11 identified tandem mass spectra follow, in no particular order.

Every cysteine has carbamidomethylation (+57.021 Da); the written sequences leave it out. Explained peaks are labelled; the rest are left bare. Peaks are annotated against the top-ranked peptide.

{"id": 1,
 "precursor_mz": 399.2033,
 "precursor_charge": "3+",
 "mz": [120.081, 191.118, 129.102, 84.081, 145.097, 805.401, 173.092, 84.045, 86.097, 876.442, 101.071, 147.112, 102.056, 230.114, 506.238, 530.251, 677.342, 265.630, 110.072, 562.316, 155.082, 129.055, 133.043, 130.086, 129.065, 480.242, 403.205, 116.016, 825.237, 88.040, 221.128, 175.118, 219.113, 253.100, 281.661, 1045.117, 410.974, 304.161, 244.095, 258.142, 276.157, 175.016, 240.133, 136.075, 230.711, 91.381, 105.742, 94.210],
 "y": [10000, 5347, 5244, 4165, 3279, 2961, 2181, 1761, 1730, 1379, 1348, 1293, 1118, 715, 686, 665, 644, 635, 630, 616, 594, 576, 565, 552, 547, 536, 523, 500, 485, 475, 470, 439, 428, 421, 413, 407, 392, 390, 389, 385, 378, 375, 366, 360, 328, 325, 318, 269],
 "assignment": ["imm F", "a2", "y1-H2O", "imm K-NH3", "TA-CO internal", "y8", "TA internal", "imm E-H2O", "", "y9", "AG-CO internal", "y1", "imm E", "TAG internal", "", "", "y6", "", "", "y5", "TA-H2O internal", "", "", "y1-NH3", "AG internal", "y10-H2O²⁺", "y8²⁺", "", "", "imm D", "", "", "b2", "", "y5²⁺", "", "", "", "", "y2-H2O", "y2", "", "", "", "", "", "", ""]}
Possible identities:
* AFTAGADASKEK - 99%
Matched intensity: 80% | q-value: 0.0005 | Organism: Nematostella vectensis | Order taken from the database: A1-F2, G5-A6, A8-K10

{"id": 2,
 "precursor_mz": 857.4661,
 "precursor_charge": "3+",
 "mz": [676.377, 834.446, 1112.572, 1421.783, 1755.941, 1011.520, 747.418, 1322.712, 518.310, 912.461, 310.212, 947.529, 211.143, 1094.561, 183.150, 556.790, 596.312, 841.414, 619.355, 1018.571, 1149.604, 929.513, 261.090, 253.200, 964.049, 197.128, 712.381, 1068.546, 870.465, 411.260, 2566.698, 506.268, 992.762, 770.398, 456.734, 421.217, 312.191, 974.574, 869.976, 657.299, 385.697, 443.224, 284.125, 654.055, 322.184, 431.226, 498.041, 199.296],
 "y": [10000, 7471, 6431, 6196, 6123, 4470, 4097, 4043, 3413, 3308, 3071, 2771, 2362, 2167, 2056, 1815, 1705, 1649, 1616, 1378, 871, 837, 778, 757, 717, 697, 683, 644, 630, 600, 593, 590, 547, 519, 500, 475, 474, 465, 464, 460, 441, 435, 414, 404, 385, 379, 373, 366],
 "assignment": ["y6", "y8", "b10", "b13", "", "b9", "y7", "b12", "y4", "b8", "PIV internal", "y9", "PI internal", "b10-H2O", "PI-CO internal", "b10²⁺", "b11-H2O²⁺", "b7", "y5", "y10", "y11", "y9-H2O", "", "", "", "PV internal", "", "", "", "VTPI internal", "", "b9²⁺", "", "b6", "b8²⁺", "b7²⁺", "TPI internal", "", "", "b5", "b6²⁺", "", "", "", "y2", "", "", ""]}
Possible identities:
* HLYDQLAAVTPIVMALSAGTPVFR - 99%
Matched intensity: 84% | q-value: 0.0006 | Order taken from the database: H1-Q5, P11-I12, P21-V22, F23-R24

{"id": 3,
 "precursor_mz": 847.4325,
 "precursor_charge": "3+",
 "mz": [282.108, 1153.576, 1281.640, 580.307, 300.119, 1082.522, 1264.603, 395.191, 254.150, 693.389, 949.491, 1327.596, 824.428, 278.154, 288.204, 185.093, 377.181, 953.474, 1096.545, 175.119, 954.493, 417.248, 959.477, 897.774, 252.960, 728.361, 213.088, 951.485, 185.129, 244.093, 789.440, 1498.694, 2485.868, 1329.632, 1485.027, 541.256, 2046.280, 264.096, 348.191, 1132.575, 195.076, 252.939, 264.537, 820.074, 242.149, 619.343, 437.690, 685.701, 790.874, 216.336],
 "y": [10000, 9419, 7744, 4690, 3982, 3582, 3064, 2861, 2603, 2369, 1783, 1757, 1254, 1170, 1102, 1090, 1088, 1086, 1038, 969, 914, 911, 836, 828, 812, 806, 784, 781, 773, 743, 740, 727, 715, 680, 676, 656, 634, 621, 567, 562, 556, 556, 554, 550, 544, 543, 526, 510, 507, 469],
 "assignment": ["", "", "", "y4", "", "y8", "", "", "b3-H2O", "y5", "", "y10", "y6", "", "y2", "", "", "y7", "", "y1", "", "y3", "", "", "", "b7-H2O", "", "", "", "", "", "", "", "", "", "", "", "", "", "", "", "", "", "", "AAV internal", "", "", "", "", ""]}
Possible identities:
* ATVMIETLLAAVNMEEMLYEIR - 90%
Matched intensity: 26% | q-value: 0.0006 | Organism: Nematostella vectensis | Order taken from the database: A1-V12, N13-M14

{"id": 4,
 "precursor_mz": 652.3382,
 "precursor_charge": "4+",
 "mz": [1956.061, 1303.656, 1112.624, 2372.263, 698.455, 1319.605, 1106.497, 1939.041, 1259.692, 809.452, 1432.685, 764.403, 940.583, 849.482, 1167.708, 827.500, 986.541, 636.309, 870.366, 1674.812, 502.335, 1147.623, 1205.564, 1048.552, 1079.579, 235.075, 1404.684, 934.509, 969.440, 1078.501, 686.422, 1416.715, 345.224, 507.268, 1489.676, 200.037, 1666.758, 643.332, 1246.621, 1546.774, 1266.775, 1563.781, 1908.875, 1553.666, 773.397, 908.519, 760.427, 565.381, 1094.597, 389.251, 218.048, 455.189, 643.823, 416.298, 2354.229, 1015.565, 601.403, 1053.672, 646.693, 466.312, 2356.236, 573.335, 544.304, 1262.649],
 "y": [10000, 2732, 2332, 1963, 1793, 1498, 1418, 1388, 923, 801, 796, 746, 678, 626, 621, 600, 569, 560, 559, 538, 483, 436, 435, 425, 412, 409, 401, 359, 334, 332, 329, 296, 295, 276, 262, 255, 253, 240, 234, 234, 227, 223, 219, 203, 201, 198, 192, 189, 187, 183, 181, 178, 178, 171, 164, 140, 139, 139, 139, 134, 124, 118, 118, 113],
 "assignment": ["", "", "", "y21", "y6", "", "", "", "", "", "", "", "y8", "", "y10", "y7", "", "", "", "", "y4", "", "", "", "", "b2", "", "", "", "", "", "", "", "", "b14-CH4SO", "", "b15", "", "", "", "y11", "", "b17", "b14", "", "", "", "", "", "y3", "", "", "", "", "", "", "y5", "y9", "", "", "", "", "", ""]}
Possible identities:
* SM(ox)PGNTNRDDVHVNILEPVIITR - 90%
Matched intensity: 20% | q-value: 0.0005 | Organism: Nematostella vectensis | Order taken from the database: S1-M2, P3-H12, I21-R23

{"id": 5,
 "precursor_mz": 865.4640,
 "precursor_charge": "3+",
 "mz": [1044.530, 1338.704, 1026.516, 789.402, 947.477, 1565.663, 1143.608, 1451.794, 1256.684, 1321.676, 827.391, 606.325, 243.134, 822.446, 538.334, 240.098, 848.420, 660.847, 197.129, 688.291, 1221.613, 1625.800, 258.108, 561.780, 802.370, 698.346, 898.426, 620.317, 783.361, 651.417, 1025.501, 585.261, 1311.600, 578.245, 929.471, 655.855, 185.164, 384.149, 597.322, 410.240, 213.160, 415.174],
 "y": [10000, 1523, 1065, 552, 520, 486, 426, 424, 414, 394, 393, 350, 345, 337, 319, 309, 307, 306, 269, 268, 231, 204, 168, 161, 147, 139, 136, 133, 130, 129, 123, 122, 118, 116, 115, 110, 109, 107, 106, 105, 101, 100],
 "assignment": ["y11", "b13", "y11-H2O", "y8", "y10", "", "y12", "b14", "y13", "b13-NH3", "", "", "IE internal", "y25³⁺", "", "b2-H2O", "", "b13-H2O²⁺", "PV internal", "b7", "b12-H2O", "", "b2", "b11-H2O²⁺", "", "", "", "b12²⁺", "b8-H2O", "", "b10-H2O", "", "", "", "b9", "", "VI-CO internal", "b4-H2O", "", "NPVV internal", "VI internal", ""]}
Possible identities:
* EQGSSAQIKNPVVIVPGTGGSQIEAK - 90%
Matched intensity: 85% | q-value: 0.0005 | Organism: Nematostella vectensis | Order taken from the database: G3-Q7, I8-K9, N10-V12, G17-T18, G19-K26

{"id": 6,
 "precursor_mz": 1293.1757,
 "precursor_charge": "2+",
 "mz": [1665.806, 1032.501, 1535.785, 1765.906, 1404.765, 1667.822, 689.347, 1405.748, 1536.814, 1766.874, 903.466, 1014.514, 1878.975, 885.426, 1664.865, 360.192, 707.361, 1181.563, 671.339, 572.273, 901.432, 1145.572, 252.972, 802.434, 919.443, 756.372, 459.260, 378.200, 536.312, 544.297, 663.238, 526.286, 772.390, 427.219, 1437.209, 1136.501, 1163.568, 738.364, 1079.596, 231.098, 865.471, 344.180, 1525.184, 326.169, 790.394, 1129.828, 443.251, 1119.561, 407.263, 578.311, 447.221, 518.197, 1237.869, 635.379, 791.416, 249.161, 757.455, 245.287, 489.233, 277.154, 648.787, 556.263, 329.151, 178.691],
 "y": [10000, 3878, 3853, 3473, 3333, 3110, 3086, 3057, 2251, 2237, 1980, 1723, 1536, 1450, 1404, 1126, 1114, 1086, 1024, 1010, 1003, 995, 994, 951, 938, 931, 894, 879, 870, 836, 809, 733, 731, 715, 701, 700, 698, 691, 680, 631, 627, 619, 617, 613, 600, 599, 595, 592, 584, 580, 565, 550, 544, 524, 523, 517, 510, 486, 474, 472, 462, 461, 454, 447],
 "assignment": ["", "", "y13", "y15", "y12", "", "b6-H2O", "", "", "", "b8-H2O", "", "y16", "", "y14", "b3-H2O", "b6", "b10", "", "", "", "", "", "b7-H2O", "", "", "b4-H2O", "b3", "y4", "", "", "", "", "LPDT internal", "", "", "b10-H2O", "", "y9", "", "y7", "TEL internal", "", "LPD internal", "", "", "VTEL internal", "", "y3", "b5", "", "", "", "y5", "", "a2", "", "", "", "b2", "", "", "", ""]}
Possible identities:
* IYTVTELTEMLPDTLTEVEFIK - 90%
Matched intensity: 40% | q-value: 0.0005 | Organism: Nematostella vectensis | Order taken from the database: I1-Y2, V4-T5, L11-D13, T14-L15, T16-E17, F20-K22

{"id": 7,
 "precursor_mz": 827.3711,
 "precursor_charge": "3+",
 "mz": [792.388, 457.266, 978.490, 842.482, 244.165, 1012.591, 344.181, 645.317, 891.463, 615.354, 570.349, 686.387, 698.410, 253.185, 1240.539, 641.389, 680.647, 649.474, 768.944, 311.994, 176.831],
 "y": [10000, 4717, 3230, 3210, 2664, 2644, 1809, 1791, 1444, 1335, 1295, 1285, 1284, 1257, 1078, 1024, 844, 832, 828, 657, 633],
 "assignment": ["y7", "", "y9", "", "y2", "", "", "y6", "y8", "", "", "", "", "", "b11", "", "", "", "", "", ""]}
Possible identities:
* DGSLTFEDFLDMMSVFSENAPK - 90%
Matched intensity: 46% | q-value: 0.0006 | Organism: Nematostella vectensis | Order taken from the database: D1-D11, S17-A20, P21-K22

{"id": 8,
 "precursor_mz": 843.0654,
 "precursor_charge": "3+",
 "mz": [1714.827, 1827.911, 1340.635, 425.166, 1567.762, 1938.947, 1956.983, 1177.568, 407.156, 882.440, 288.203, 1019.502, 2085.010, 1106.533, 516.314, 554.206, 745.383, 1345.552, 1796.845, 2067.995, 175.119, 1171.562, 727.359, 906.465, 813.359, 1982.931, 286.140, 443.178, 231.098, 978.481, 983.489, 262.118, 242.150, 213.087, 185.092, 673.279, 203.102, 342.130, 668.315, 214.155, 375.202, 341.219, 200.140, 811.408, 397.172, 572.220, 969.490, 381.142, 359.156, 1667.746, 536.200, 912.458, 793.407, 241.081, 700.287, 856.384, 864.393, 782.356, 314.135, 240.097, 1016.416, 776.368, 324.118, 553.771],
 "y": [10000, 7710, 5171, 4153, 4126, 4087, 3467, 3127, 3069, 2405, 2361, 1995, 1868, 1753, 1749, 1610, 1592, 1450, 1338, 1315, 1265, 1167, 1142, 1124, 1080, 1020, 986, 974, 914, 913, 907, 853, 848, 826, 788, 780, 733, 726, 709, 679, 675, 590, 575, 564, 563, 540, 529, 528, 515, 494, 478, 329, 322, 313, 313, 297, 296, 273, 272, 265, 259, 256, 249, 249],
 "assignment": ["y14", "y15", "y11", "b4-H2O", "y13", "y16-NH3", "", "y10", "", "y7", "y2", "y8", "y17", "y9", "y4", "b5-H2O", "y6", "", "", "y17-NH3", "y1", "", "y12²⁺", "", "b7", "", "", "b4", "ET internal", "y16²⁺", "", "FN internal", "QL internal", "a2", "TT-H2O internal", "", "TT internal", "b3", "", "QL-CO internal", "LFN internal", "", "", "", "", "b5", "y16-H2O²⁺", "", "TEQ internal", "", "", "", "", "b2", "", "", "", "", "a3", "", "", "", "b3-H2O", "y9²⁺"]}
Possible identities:
* (pyro)-QETTEQLFNIYASHHNDVEIR - 99%
Matched intensity: 76% | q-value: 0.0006 | Organism: Nematostella vectensis | Order taken from the database: Q1-E2, N16-D17, V18-E19

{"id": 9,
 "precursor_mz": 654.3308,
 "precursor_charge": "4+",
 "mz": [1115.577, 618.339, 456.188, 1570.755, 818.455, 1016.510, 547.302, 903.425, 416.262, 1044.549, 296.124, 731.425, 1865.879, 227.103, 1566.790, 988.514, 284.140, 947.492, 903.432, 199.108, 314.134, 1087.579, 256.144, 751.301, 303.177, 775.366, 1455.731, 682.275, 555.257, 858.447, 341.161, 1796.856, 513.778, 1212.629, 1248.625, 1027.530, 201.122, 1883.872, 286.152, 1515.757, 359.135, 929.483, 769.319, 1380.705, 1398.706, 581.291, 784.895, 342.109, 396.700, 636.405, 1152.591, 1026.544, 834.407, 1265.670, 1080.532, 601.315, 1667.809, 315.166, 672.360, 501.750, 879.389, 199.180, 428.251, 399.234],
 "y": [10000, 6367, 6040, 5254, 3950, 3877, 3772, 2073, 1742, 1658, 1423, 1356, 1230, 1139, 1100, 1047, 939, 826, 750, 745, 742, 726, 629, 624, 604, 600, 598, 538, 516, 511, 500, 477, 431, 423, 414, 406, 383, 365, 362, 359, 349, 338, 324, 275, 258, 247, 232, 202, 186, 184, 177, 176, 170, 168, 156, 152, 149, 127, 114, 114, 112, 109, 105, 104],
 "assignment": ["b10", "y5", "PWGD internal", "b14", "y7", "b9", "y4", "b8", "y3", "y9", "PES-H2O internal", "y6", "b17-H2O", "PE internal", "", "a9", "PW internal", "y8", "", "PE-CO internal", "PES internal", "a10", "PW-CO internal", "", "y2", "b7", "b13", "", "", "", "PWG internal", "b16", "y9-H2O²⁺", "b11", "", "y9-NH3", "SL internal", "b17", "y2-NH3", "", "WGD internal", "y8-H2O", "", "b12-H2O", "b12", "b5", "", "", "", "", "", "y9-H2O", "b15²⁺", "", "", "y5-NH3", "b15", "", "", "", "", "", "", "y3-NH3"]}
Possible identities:
* IGLCHGHQIVPWGDPESLAMLQR - 99%
Matched intensity: 90% | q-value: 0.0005 | Organism: Nematostella vectensis | Order taken from the database: I1-H5, G6-H7, Q22-R23

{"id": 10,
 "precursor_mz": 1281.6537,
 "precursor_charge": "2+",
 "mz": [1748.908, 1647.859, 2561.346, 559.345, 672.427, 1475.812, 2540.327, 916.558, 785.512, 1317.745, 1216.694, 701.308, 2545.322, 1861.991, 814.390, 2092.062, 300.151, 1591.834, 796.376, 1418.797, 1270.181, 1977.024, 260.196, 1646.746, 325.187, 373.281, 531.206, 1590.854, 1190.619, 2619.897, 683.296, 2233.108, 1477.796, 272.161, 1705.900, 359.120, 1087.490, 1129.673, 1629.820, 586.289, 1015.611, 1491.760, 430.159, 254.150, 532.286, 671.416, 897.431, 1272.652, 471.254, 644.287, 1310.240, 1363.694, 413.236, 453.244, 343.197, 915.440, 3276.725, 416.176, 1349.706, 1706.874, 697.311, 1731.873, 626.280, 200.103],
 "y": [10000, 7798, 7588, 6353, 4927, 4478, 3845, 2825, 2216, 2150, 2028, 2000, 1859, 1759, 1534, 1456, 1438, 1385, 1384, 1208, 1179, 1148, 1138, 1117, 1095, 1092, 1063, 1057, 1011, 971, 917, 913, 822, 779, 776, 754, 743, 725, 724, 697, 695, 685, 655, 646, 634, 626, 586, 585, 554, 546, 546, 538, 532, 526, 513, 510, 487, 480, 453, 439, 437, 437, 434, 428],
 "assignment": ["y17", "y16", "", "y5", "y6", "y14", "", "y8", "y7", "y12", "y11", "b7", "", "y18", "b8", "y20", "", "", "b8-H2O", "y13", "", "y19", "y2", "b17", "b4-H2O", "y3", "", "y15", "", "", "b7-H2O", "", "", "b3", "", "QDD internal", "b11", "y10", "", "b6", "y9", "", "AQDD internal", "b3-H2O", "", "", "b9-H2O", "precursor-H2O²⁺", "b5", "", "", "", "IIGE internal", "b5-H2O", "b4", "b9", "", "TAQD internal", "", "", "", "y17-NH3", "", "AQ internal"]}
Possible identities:
* VATAQDDITGDGTTSNVMIIGELLK - 99%
Matched intensity: 71% | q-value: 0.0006 | Organism: Nematostella vectensis | Order taken from the database: V1-T3, G21-E22, L24-K25

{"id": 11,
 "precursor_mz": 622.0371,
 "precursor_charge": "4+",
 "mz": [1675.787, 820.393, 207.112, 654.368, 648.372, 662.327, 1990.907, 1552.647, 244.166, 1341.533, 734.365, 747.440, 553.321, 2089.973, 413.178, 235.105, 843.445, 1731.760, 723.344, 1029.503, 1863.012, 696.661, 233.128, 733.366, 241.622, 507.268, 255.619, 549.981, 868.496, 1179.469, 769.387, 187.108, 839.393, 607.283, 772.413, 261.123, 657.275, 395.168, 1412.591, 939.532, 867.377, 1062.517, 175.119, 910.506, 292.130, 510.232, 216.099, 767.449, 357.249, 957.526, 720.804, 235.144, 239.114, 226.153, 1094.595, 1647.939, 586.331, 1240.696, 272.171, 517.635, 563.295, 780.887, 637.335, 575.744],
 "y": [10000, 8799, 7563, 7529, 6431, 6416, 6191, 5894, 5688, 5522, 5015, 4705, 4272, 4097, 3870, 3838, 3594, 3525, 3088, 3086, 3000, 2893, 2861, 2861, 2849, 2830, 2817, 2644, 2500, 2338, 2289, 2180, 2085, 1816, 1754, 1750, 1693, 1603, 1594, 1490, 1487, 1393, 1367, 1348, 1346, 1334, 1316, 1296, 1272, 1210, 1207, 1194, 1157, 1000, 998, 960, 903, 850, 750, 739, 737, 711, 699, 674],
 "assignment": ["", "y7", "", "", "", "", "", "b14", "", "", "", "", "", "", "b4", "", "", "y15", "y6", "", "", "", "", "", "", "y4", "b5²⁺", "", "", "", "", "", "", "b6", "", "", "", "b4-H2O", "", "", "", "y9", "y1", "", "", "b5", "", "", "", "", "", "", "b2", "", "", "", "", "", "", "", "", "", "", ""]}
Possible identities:
* HTSSPPFCDGSHIELPSEFNAR - 99%
Matched intensity: 22% | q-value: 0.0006 | Organism: Nematostella vectensis | Order taken from the database: H1-T2, C8-I13, S17-E18, F19-A21

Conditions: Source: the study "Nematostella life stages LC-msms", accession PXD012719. The sample derives from Nematostella vectensis. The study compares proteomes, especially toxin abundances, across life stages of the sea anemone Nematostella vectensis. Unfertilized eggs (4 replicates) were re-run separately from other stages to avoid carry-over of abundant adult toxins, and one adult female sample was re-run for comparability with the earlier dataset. The digestion used trypsin. MS/MS acquired on Q Exactive. Processing: isotope clusters collapsed and converted to charge 1; other peaks left as measured.